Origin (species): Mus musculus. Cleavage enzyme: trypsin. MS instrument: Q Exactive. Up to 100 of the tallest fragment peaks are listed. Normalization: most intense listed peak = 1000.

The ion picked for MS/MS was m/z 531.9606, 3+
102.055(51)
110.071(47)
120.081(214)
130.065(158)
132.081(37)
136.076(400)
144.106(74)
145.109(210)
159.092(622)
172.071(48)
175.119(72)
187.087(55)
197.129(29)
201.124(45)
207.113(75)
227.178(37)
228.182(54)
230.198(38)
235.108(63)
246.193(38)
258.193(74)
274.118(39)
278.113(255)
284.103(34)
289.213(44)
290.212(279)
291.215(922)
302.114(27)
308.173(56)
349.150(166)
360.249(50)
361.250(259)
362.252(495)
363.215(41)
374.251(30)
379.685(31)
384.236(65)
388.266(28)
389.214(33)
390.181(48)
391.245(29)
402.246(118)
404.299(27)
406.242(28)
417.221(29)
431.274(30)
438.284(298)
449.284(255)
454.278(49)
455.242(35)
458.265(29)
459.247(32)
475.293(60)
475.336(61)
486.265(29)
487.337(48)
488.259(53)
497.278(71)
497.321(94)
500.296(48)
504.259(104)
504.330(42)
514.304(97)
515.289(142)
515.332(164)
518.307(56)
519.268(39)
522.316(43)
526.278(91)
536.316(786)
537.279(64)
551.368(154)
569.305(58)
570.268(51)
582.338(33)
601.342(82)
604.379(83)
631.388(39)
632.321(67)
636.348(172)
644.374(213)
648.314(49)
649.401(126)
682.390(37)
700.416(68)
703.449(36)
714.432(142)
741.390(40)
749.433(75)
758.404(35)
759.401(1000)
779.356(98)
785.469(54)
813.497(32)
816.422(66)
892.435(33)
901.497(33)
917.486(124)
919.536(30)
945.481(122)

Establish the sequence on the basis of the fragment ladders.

The 3+ precursor ion, m/z 531.9606, has neutral mass 1592.860 Da.

y ladder, read from the C-terminal end, beginning with water plus a proton (19.018):
y1 291.215: +272.197 = K(+144.10)
y2 362.252: +71.037 = A
y3 449.284: +87.032 = S
y4 536.316: +87.032 = S
y5 649.401: +113.085 = L/I
Last y ion to whole peptide (MH+): 944.47 = an unassigned stretch

b ladder from the N-terminus, baseline proton = 1.007:
b1 258.193: +257.186 = L/I with the terminal +144.10
b3 402.246: +144.053 = possibly G + S
b4 515.332: +113.086 = L/I
b5 644.374: +129.042 = E
b6 759.401: +115.027 = D
b7 945.481: +186.080 = W

Together the steps give [iTRAQ4plex]-L[144.053]LEDWLSSAK[iTRAQ4plex], with each open stretch written as its mass. Any L could be I.

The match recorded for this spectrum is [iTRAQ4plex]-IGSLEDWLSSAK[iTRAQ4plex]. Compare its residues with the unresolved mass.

GS accounts for the 144.053 gap (calc. 144.053).
Total: 1592.865 Da calculated, 1592.860 Da from the precursor.

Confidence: near certain, 99%
Marked peaks:
  102.055 immonium E
  145.109 cleaved tag
  159.092 immonium W
  201.124 int(SL)
  230.198 a(1)
  258.193 b(1)
  274.118 int(DW-CO)
  291.215 y(1)
  302.114 int(DW)
  362.252 y(2)
  374.251 a(3)
  384.236 b(3)-H2O
  402.246 b(3)
  431.274 y(3)-H2O
  449.284 y(3)
  487.337 a(4)
  497.321 b(4)-H2O
  515.332 b(4)
  518.307 y(4)-H2O
  536.316 y(4)
  631.388 y(5)-H2O
  644.374 b(5)
  649.401 y(5)
  741.390 b(6)-H2O
  759.401 b(6)
  917.486 a(7)
  945.481 b(7)